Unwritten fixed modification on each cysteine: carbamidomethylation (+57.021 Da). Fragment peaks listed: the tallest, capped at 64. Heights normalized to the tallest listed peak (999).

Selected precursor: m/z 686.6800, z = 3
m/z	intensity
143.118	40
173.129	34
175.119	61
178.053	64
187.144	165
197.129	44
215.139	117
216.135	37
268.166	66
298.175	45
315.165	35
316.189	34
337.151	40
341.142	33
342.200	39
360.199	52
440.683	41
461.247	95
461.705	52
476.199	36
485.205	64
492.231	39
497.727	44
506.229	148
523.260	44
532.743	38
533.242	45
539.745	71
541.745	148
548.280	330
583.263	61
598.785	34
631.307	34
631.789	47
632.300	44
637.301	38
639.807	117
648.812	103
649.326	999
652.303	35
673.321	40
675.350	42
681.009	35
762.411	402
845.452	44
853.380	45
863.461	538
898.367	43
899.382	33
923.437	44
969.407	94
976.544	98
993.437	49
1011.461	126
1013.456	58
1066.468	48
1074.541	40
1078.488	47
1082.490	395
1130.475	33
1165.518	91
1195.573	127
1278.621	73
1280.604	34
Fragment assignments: [(649.326, "y6"), (863.461, "y8"), (762.411, "y7"), (1082.490, "b11"), (548.280, "y5"), (187.144, "internal-IT-CO"), (541.745, "b11²⁺"), (506.229, "b10²⁺"), (1195.573, "b12"), (1011.461, "b10"), (215.139, "internal-IT"), (639.807, "b13-H2O²⁺"), (648.812, "b13²⁺"), (976.544, "y9"), (461.247, "y4"), (1278.621, "b13-H2O"), (175.119, "y1"), (360.199, "y3"), (461.705, "b9-H2O²⁺"), (993.437, "b10-H2O"), (853.380, "b8"), (533.242, "b11-H2O²⁺ iso1"), (298.175, "internal-TIT-H2O"), (197.129, "internal-IT-H2O"), (523.260, "b5"), (632.300, "y6-NH3"), (845.452, "y8-H2O"), (637.301, "b6"), (532.743, "b11-H2O²⁺"), (681.009, "parent-NH3³⁺"), (315.165, "b3"), (173.129, "a2"), (316.189, "internal-TIT")]
Best match: ISNAHNSESAAITITSTNAR
Reliability: secure, 99%
Other candidates: none found
Modifications: none | Chemical formula: C83H140N28O33 | Theoretical neutral mass: 2057.0138 Da | Precursor mass error: +2.1 ppm | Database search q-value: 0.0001 | Measured neutral mass: 2057.018 Da | Order taken from the database: I1-N3, A4-H5, S7-E8, S9-A10, N18-A19

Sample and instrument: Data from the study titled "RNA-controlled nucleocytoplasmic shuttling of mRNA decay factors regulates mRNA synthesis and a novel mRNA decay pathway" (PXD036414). The sample originates from Saccharomyces cerevisiae. Sample conditions: treatment: anti-FLAG pull-down (bait Xrn1-FLAG); extract: SDS-PAGE in-gel tryptic digest. Enzyme used for proteolysis: trypsin. Precursors were fragmented using HCD; instrument: Q Exactive.